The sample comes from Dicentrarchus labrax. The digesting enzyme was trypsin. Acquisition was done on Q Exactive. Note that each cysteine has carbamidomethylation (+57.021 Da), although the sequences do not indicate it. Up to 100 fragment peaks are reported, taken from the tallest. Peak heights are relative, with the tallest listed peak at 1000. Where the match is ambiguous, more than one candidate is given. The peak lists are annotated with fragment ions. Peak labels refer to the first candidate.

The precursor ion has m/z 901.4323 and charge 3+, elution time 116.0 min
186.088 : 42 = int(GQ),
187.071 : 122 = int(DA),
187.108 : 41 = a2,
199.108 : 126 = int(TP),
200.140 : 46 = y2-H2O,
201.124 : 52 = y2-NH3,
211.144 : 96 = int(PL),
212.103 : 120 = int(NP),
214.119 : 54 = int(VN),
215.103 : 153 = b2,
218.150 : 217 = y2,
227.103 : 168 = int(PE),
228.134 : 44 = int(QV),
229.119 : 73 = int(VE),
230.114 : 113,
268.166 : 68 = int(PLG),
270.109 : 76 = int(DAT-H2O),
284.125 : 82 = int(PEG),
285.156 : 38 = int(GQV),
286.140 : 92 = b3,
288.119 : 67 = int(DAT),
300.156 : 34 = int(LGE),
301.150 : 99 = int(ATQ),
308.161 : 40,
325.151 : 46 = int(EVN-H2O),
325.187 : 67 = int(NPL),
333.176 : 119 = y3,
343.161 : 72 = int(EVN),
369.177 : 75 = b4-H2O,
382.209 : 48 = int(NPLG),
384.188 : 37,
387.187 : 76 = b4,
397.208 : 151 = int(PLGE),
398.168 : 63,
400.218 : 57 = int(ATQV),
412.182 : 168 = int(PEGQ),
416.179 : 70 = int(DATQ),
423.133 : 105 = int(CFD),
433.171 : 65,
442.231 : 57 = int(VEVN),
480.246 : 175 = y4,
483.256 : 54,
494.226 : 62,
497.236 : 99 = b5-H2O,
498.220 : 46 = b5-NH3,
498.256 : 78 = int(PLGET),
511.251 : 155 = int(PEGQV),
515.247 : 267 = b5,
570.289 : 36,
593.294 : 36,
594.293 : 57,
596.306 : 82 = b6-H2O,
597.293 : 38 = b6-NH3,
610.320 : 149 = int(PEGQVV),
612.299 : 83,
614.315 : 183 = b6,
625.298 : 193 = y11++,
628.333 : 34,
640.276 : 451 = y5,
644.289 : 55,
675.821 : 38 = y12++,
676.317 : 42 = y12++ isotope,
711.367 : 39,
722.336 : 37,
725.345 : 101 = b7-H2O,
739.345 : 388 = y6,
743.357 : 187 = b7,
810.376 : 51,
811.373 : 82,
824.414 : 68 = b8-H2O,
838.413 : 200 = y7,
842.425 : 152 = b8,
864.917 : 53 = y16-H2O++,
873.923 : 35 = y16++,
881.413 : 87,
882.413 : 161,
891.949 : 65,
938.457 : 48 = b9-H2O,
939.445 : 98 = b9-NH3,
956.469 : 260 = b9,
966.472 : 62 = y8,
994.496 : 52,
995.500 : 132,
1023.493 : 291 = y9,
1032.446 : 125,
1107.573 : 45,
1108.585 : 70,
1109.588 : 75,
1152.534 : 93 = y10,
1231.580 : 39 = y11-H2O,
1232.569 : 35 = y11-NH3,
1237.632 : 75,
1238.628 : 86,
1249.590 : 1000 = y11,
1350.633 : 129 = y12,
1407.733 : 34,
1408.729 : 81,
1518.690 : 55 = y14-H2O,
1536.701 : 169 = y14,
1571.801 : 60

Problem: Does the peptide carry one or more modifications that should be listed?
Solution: Nope.

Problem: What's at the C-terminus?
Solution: The residue is lysine (K).

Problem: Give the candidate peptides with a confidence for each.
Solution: VDATQVEVNPLGETPEGQVVCFDAK
Estimated probability: 90%
Competing matches: none close
Looks chimeric with: QTYGLELIASENFASR (2+), giving 230.11: b2; 810.38: y7; 881.41: y8; 994.50: y9; 1107.57: y10